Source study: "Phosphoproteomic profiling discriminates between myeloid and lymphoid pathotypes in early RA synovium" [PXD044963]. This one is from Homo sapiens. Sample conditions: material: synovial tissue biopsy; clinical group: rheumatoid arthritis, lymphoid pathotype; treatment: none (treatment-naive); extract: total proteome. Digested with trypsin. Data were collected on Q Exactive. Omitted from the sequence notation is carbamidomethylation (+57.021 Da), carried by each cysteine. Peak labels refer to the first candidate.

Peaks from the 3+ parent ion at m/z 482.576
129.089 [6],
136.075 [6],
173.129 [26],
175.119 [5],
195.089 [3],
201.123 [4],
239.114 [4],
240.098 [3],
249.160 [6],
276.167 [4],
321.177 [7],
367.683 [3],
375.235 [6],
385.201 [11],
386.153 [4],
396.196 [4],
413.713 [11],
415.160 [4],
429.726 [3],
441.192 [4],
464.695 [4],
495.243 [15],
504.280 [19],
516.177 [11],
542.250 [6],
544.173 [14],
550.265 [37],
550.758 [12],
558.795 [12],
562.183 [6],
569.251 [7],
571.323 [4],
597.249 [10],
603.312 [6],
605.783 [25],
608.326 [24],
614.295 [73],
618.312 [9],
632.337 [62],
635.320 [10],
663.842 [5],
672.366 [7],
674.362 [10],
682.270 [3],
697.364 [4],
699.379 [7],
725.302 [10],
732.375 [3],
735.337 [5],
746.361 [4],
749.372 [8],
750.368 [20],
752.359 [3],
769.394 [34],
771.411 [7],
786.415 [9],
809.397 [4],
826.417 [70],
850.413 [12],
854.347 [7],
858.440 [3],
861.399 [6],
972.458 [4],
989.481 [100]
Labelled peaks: y1 (175.119), y2 (276.167), y3 (375.235), y4 (504.280), y5 (632.337), y6 (769.394), y6(2+) (385.201), y7 (826.417), y7(2+) (413.713), y8 (989.481), y8(2+) (495.243), b2 (201.123), y7-NH3 (809.397), y8-NH3 (972.458), y9-H2O(2+) (550.265), y9-NH3(2+) (550.758), y10-H2O(2+) (614.295), a2 (173.129), internal GH (195.089), imm. Y (136.075)
Likeliest peptide: SIQQYGHQEVTR
Reliability: near certain
Modifications: none
Monoisotopic mass: 1444.7059 Da
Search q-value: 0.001
Protein: Fibronectin (FN1, P02751)
Residues: 683-694
Species: Homo sapiens
Neutral mass: 1444.706 Da
Cleavage: one end was not made by the enzyme